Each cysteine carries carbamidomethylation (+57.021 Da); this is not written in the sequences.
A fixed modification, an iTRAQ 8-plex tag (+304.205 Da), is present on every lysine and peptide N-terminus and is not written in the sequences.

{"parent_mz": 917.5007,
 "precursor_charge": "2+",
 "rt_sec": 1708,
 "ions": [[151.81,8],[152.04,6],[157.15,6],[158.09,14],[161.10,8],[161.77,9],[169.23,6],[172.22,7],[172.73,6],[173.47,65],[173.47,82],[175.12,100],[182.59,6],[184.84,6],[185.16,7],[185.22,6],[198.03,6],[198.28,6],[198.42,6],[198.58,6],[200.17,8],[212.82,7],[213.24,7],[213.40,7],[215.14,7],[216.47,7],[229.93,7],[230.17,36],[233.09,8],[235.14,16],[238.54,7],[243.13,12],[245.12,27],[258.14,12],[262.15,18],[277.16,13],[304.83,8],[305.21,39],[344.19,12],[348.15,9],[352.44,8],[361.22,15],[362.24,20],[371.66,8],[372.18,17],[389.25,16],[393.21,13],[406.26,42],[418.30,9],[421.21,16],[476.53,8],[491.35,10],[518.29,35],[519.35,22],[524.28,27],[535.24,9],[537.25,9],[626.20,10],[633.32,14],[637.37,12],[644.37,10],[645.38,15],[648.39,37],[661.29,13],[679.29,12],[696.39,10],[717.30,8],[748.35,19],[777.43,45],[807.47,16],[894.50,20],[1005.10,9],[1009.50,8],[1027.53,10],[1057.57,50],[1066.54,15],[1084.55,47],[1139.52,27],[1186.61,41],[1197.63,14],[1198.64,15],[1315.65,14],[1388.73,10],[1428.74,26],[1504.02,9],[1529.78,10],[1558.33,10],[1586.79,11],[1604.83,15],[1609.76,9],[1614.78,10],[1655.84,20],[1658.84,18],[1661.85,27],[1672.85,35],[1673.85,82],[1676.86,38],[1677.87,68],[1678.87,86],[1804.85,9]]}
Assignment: TLEEYSGIIYVSR
Estimated confidence: 99%
Mods: only the fixed ones
Calculated mass: 1832.9827 Da
Precursor error: +2.3 ppm
Bond coverage: 12 of 12
Taxon: Saccharomyces cerevisiae
Residues whose order the peaks leave open: none
Fragment assignments: y1-17 (158.09), y1 (175.12), y2-17 (245.12), internal SGI (258.14), y2 (262.15), cleaved tag (305.21), y3-17 (344.19), y3 (361.22), internal LEE (372.18), b1 (406.26), internal YSGI (421.21), a2 (491.35), b2 (519.35), y4 (524.28), internal LEEY (535.24), y5 (637.37), b3 (648.39), b4 (777.43), y7 (807.47), y8 (894.50), b6 (1027.53), y9 (1057.57), b7-18 (1066.54), b7 (1084.55), y10 (1186.61), b8 (1197.63), b8 13C (1198.64), y11 (1315.65), y12 (1428.74)

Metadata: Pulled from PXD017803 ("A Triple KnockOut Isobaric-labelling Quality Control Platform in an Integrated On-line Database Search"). Source organism: Saccharomyces cerevisiae. Digestion enzyme: trypsin. Fragmentation = HCD.